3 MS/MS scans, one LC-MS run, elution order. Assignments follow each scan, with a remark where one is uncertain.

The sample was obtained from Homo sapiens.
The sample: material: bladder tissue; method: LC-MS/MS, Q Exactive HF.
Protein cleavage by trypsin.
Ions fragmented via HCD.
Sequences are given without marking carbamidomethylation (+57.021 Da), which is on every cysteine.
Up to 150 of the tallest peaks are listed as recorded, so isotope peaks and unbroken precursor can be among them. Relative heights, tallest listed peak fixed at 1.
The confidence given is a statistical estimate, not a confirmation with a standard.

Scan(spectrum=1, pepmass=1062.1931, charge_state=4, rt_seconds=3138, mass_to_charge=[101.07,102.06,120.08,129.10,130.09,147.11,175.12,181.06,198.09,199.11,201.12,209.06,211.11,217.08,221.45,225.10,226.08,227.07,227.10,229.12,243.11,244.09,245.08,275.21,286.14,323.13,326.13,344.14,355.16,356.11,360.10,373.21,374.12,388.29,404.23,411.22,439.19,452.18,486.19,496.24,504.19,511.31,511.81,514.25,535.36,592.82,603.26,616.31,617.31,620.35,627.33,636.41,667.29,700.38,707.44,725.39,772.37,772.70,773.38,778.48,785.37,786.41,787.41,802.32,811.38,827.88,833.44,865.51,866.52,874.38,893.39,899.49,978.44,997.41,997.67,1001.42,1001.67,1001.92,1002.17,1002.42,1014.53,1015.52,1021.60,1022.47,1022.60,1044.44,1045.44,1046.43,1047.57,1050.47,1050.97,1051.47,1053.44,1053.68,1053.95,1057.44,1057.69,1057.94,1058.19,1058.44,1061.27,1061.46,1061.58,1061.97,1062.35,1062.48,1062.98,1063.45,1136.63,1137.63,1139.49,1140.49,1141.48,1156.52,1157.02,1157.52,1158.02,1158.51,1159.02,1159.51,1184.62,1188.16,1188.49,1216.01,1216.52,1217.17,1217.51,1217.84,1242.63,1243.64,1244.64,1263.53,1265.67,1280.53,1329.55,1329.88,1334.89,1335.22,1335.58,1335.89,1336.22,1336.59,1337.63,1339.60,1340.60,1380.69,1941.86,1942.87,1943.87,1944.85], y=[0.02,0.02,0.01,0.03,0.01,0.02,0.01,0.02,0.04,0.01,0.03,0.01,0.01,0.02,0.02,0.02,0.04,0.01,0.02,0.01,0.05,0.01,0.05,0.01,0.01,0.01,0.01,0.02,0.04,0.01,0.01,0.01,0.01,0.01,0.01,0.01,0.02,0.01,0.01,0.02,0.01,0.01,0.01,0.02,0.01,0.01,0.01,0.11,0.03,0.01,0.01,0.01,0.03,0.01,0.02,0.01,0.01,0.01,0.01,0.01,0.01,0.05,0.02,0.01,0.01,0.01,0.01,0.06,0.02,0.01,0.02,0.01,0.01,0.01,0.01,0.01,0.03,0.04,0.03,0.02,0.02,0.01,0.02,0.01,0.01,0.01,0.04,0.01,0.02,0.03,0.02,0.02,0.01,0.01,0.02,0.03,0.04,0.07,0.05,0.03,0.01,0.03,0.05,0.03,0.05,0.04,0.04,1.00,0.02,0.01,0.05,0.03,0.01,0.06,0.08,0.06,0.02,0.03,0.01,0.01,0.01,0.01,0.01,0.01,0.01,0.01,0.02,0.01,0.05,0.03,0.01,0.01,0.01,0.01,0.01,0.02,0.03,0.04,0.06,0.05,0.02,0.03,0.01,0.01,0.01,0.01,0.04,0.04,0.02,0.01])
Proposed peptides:
  QNPEQSADEDAEKNEEDSEGSSDEDEDEDGVSAATFLKK isolated at M+1 [80%]
  Q[Deamidated]NPEQSADEDAEKNEEDSEGSSDEDEDEDGVSAATFLKK [5%]
Annotation (top candidate): p-NH3++++ isotope at 1057.94, y8+ at 865.51, b2+ at 243.11, p-NH3++++ 2nd isotope at 1058.19, y37+++ isotope at 1335.22, p-NH3++++ at 1057.69, b2-NH3+ at 226.08, y37++++ 2nd isotope at 1001.92, internal-PEQ at 355.16, y1-H2O+ at 129.10, y37+++ at 1334.89, y20++ at 1050.47, y37++++ 3rd isotope at 1002.17, p-H2O++++ at 1057.44, y37++++ isotope at 1001.67, p-NH3++++ 3rd isotope at 1058.44, y10+ at 1021.60, y20++ isotope at 1050.97, y8+ isotope at 866.52, y20++ 2nd isotope at 1051.47, b2-H2O+ at 225.10, Imm-E at 102.06, a1+ at 101.07, y6+ at 707.44, y1+ at 147.11, y11+ at 1136.63, internal-EED-H2O at 356.11, b4-NH3+ at 452.18, y2+ at 275.21, y18++ at 978.44, y10++ at 511.31, b3-NH3+ at 323.13, y5+ at 636.41, internal-DED at 360.10, y23++ at 1216.01, y3+ at 388.29, y4+ at 535.36, y7+ at 778.48, y1-NH3+ at 130.09, y29+++ at 1044.44, y10++ isotope at 511.81, y23++ isotope at 1216.52, y12+ at 1265.67, internal-EED at 374.12, y24++ at 1280.53, y11+ isotope at 1137.63, y37++++ at 1001.42, y13+ at 1380.69, Imm-F at 120.08

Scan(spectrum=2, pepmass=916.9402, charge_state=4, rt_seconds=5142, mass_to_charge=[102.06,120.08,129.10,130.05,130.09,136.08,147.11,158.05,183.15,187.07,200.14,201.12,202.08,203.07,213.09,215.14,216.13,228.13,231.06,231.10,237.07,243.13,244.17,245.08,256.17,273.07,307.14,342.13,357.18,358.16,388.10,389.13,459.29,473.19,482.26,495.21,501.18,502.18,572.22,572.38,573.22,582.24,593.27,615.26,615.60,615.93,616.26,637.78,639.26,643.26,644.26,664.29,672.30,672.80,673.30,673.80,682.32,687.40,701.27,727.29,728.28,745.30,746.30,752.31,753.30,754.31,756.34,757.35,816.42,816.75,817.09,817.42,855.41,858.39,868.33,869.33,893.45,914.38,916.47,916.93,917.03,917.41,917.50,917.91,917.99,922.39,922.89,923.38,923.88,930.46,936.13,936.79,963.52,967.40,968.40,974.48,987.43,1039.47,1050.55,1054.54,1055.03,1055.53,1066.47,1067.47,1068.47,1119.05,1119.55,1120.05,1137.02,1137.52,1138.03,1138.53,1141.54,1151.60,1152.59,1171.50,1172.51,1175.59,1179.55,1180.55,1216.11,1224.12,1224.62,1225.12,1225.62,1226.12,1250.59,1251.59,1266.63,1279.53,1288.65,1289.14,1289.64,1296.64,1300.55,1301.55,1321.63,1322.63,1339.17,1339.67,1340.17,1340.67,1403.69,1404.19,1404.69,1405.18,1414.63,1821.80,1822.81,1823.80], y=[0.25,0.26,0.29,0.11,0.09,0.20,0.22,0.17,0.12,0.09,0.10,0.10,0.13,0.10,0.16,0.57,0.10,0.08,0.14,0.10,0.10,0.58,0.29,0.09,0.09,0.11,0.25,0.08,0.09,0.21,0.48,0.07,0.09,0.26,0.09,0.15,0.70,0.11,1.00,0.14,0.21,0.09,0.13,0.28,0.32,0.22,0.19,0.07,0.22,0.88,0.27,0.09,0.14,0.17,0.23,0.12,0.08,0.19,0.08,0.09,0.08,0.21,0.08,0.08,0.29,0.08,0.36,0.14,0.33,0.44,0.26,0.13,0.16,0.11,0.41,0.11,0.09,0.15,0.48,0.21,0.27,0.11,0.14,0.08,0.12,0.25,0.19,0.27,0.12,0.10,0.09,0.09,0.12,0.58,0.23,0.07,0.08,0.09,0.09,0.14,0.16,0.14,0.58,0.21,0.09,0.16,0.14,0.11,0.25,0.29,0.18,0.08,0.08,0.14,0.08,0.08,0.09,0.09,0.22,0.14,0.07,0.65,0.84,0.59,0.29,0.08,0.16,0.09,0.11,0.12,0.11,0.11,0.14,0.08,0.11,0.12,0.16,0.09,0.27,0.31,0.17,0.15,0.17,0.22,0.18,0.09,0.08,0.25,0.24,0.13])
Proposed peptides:
  IEDSGENLETEPLESQDRELLDTSFEDLSKPK isolated at M+1 [90%]
Share of listed intensity explained: 38%
Annotation: y21++ isotope at 1224.62, y21++ at 1224.12, y21++ 2nd isotope at 1225.12, b2+ at 243.13, a2+ at 215.14, y21+++ isotope at 816.75, y21+++ at 816.42, y23++ isotope at 1339.67, y1-H2O+ at 129.10, y21++ 3rd isotope at 1225.62, y2+ at 244.17, y23++ at 1339.17, y21+++ 2nd isotope at 817.09, Imm-F at 120.08, Imm-E at 102.06, y1+ at 147.11, y24++ isotope at 1404.19, b7+ at 745.30, b3+ at 358.16, y6+ at 687.40, y24++ 2nd isotope at 1404.69, y23++ 2nd isotope at 1340.17, y24++ at 1403.69, y18++ isotope at 1055.03, y19++ at 1119.05, y23++ 3rd isotope at 1340.67, y10+ at 1151.60, y18++ at 1054.54, y18++ 2nd isotope at 1055.53, y5+ at 572.38, y19++ isotope at 1119.55, y22++ 2nd isotope at 1289.64, y21+++ 3rd isotope at 817.42, y8+ at 963.52, y22++ isotope at 1289.14, b8+ at 858.39, y11+ at 1266.63, y22++ at 1288.65, y19++ 2nd isotope at 1120.05, y9+ at 1050.55, y24++ 3rd isotope at 1405.18, b7-H2O+ at 727.29, y24+++ at 936.13, y1-NH3+ at 130.09, y8++ at 482.26, internal-ENL at 357.18, y4+ at 459.29, y20++ at 1175.59, b7-NH3+ at 728.28, b9+ at 987.43, b7+ isotope at 746.30, internal-EDSG at 389.13

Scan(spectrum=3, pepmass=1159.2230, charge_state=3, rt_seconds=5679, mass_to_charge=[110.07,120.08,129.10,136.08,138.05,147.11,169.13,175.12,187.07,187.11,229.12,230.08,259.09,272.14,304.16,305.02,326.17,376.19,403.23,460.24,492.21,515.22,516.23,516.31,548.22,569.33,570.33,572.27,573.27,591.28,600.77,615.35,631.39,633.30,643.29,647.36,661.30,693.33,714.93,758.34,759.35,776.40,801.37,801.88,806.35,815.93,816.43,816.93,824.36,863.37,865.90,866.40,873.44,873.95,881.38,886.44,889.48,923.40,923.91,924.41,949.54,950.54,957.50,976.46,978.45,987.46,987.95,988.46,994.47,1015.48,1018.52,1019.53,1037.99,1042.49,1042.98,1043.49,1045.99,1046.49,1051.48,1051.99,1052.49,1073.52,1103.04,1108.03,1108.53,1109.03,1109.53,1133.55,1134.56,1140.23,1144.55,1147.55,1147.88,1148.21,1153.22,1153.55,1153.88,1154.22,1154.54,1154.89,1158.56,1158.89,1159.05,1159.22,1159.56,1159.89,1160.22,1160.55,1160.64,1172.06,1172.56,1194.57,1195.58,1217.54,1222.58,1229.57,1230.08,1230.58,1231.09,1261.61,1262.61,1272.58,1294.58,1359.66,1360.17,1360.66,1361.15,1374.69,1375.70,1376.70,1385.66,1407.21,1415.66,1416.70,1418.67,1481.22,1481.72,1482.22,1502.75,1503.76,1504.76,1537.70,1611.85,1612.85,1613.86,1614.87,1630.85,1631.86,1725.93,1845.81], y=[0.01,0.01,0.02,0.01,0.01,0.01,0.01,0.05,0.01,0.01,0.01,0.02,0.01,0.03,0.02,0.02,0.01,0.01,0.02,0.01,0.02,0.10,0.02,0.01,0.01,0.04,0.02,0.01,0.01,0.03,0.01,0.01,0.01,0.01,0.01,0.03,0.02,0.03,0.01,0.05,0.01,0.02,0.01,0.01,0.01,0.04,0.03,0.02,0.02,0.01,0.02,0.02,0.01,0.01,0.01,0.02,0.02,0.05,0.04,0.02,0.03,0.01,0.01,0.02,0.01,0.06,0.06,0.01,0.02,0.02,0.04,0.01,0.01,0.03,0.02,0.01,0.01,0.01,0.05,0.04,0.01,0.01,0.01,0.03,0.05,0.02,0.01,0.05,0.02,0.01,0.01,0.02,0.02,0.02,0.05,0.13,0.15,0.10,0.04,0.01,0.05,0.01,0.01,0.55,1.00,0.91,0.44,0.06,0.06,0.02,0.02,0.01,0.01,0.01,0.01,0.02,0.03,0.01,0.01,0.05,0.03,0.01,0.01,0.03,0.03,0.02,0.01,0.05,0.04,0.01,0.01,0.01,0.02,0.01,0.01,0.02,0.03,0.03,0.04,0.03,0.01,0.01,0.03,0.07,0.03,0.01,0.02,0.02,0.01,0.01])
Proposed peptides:
  RDAGDKDKEQELSEEDKQLQDELEMLVER [99%]
Error: +1.5 ppm; Share of listed intensity explained: 83%
Annotation: p+++ isotope at 1159.56, p+++ 2nd isotope at 1159.89, p+++ at 1159.22, p+++ 3rd isotope at 1160.22, p-H2O+++ 2nd isotope at 1153.88, p-H2O+++ isotope at 1153.55, b5+ at 515.22, p-H2O+++ 3rd isotope at 1154.22, b17++ at 987.46, b17++ isotope at 987.95, p-H2O+++ at 1153.22, y10+ at 1261.61, b18++ at 1051.48, y1+ at 175.12, y11+ at 1374.69, b16++ at 923.40, y9+ at 1133.55, b7+ at 758.34, b19++ isotope at 1108.53, y11+ isotope at 1375.70, b18++ isotope at 1051.99, y12+ at 1502.75, y8+ at 1018.52, b16++ isotope at 923.91, y13++ at 815.93, y22++ isotope at 1360.17, b19++ at 1108.03, b21++ isotope at 1230.08, b2+ at 272.14, y10+ isotope at 1262.61, y24++ 2nd isotope at 1482.22, y24++ isotope at 1481.72, b18-H2O++ at 1042.49, y12+ isotope at 1503.76, y13++ isotope at 816.43, y22++ at 1359.66, y5+ at 647.36, b12++ at 693.33, y24++ at 1481.22, b20++ isotope at 1172.56, b21++ at 1229.57, b15++ at 865.90, y6+ at 776.40, b9+ at 1015.48, b19++ 2nd isotope at 1109.03, y9+ isotope at 1134.56, b20++ at 1172.06, b5+ isotope at 516.23, y7+ at 889.48, b15++ isotope at 866.40, b8+ at 886.44, b16++ 2nd isotope at 924.41, y13+ at 1630.85, y2+ at 304.16, y13++ 2nd isotope at 816.93, y22++ 2nd isotope at 1360.66, y13+ isotope at 1631.86, y3+ at 403.23, b11+ at 1272.58, b14++ at 801.37, b12+ at 1385.66, y14++ at 873.44, y4+ at 516.31, b21++ 2nd isotope at 1230.58, b18++ 2nd isotope at 1052.49, internal-EE at 259.09, b21++ 3rd isotope at 1231.09, y8+ isotope at 1019.53, internal-DA at 187.07, b10++ at 572.27, b16+ at 1845.81, y14++ isotope at 873.95, y17++ at 1045.99, b7+ isotope at 759.35, b17++ 2nd isotope at 988.46, internal-VE at 229.12, b17-H2O++ at 978.45, y20-NH3++ at 1222.58, y12+ 2nd isotope at 1504.76, y11+ 2nd isotope at 1376.70, y17++ isotope at 1046.49, y22++ 3rd isotope at 1361.15, b14++ isotope at 801.88